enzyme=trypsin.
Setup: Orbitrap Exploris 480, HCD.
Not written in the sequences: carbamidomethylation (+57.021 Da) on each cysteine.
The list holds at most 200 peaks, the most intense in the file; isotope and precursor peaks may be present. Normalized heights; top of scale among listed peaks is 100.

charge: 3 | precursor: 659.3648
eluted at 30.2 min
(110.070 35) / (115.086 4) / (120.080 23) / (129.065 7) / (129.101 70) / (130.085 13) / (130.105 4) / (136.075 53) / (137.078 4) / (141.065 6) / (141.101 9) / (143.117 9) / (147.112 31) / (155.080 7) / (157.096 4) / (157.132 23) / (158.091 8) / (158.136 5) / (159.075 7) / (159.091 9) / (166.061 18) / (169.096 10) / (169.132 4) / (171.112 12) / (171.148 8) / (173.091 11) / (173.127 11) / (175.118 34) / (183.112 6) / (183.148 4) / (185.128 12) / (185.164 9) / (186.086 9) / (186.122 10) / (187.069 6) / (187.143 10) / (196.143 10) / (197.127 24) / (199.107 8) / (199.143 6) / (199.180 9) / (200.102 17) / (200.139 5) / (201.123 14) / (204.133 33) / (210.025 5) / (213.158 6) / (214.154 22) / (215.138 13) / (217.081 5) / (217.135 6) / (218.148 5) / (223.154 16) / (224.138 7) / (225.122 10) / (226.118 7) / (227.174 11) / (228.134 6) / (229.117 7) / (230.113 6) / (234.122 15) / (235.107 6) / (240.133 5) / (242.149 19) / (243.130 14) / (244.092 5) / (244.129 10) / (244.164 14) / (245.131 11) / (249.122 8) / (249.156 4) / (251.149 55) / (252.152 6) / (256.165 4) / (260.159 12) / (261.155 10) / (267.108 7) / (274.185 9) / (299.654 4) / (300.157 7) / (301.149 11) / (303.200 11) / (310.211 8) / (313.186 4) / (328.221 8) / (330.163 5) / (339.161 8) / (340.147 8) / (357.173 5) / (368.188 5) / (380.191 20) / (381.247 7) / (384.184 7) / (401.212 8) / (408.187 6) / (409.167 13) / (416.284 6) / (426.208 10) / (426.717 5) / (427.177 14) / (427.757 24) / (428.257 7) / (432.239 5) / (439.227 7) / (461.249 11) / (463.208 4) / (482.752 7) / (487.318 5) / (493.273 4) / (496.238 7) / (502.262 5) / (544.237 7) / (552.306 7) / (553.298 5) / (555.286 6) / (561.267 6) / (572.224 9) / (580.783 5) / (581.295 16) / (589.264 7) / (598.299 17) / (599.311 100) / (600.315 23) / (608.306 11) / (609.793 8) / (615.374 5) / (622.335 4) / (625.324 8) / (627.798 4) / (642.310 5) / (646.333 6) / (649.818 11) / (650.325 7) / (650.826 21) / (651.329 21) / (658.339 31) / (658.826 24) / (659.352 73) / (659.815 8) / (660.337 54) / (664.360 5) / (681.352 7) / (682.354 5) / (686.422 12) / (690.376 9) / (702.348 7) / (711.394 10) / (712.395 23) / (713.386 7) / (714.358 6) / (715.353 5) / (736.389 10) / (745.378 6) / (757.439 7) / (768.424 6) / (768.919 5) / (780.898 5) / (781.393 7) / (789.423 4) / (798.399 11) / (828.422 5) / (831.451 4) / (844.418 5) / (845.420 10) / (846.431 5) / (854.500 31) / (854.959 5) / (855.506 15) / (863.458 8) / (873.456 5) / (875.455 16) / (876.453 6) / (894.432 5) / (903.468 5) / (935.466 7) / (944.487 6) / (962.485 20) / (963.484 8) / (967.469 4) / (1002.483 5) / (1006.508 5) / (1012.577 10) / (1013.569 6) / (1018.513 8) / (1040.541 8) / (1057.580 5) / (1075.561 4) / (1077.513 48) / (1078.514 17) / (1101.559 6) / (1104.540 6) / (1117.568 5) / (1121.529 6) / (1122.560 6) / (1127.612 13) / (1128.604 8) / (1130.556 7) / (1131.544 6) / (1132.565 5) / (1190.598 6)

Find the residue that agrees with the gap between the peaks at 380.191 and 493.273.
Spacing 113.082 -> leucine or isoleucine (L/I), residue mass 113.084.

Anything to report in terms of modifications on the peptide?
Yes. Reportable: deamidation on N8.

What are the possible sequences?
LHEIDKLN[+0.9840]GTPAAQALVGK
Conf.: near certain, 98%
Could also be: none close

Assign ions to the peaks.
m/z 147.112: y1 +K
m/z 204.133: y2 +G
m/z 303.200: y3 +V
m/z 416.284: y4 +L
m/z 487.318: y5 +A
m/z 244.164: y5^2+
m/z 615.374: y6 +Q
m/z 686.422: y7 +A
m/z 757.439: y8 +A
m/z 854.500: y9 +P
m/z 427.757: y9^2+
m/z 1012.577: y11 +GT
m/z 1127.612: y12 +N[+0.9840]
m/z 863.458: y17^2+
m/z 251.149: b2 +LH
m/z 380.191: b3 +E
m/z 493.273: b4 +I
m/z 608.306: b5 +D
m/z 736.389: b6 +K
m/z 482.752: b8^2+ +LN[+0.9840]
m/z 1122.560: b10 +GT
m/z 681.352: b13^2+ +PAA
m/z 745.378: b14^2+ +Q
m/z 780.898: b15^2+ +A
m/z 129.101: y1-H2O
m/z 130.085: y1-NH3
m/z 186.122: y2-H2O
m/z 854.959: y17-NH3^2+
m/z 502.262: b9-H2O^2+
m/z 828.422: b16-H2O^2+
m/z 223.154: a2
m/z 240.133: int PAA
m/z 313.186: int QAL
m/z 368.188: int PAAQ
m/z 439.227: int PAAQA
m/z 110.070: immonium H
m/z 130.105: y1-H2O isotope
m/z 252.152: b2 isotope
m/z 428.257: y9^2+ isotope
m/z 781.393: b15^2+ isotope
m/z 855.506: y9 isotope

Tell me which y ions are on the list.
y1, y2, y3, y4, y5, y6, y7, y8, y9, y11, y12 and y17.

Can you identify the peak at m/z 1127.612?
At m/z 1127.612: y12, corresponding to the last 12 residues (NGTPAAQALVGK), charge 1+.

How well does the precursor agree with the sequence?
Expected m/z 659.3652; deviation -0.6 ppm.

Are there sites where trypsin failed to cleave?
Missed after K6; count 1.